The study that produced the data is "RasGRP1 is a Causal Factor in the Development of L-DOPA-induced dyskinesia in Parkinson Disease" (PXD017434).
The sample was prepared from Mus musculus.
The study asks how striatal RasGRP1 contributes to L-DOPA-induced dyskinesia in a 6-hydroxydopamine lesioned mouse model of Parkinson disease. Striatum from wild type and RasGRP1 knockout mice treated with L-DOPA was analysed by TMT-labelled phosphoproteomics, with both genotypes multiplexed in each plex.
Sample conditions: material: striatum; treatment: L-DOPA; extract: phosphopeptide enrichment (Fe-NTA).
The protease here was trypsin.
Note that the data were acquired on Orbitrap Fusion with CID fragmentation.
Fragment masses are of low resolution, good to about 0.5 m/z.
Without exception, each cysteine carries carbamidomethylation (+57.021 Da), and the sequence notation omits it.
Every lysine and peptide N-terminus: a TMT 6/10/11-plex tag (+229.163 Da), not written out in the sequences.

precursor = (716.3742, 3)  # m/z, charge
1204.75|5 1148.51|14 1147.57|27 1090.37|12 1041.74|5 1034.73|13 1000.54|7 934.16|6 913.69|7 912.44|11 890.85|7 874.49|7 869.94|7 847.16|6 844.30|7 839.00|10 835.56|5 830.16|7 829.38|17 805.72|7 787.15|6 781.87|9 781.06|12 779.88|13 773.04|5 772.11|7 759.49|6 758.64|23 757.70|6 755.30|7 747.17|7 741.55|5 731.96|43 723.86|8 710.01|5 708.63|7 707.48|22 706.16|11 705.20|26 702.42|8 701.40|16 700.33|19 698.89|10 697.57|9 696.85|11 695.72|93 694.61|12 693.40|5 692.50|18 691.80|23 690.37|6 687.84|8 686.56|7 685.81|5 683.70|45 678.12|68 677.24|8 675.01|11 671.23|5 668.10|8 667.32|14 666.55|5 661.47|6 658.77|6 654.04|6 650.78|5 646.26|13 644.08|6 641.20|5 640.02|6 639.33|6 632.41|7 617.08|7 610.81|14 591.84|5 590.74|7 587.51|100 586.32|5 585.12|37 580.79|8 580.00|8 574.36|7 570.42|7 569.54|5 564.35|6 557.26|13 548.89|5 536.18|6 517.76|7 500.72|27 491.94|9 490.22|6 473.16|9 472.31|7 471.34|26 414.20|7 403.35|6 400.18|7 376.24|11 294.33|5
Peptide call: GIAPAS(+79.97)PMLGNAGNPNK, almost certain
PTMs: phosphorylation on S6 | Elemental formula: C84[13C]8H154N23[15N]2O29PS | Calculated monoisotopic mass: 2146.1012 Da | Mass error: -0.2 ppm | Share of listed intensity explained: 43% | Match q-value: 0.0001 | Source protein: MAP/microtubule affinity-regulating kinase 3 (Mark3, Q03141) | Species: Mus musculus | Precursor neutral mass: 2146.101 Da
Fragment matches: y1 = 376.24, y2 = 490.22, y3 = 587.51, y5 = 758.64, y8 = 1000.54, y8++ = 500.72, y9++ = 557.26, y14++ = 839.00, y15++ = 874.49, b2 = 400.18, b3 = 471.34, b5 = 639.33, b9 = 1147.57, b10 = 1204.75, b12++ = 695.72, b11-H3PO4++ = 610.81, b12-H3PO4++ = 646.26, b13-H3PO4++ = 675.01, b14-H3PO4++ = 731.96, y6 or b15++ = 829.38, precursor-H3PO4+++ = 683.70, b3 isotope = 472.31, y5 isotope = 759.49, b9 isotope = 1148.51